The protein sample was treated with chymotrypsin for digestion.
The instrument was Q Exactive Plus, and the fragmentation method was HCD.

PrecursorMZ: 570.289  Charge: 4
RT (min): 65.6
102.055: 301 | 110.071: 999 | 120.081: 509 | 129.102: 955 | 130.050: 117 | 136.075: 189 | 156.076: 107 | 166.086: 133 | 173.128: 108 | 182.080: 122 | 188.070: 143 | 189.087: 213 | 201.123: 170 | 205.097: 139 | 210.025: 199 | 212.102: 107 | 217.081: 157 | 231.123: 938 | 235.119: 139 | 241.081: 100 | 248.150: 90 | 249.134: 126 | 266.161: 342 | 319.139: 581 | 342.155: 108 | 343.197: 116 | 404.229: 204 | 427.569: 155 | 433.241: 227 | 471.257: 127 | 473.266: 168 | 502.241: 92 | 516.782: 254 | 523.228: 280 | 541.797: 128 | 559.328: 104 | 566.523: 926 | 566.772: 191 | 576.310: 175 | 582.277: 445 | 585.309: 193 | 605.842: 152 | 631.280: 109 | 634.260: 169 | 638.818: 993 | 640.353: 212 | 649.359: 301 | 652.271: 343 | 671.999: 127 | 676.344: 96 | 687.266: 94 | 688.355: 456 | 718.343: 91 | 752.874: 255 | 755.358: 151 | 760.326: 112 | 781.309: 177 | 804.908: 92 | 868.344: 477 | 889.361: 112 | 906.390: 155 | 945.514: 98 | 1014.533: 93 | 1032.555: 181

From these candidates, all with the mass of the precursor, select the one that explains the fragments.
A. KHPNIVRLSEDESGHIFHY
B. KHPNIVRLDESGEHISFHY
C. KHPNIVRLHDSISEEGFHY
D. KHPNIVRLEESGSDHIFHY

Answer: C
Looking at matched b and y ions, we get 3 for A, 3 for B, 11 for C and 3 for D.

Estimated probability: 99%
Ion assignments:
- imm. E, 102.055
- imm. H, 110.071
- imm. F, 120.081
- imm. Y, 136.075
- y1, 182.080
- b2-H2O, 248.150
- b2-NH3, 249.134
- b2, 266.161
- y2, 319.139
- GFH internal, 342.155
- b10^3, 404.229
- b11^3, 433.241
- y4, 523.228
- b10^2, 605.842
- y5-H2O, 634.260
- b11-H2O^2, 640.353
- b11^2, 649.359
- y5, 652.271
- y6, 781.309
- y7, 868.344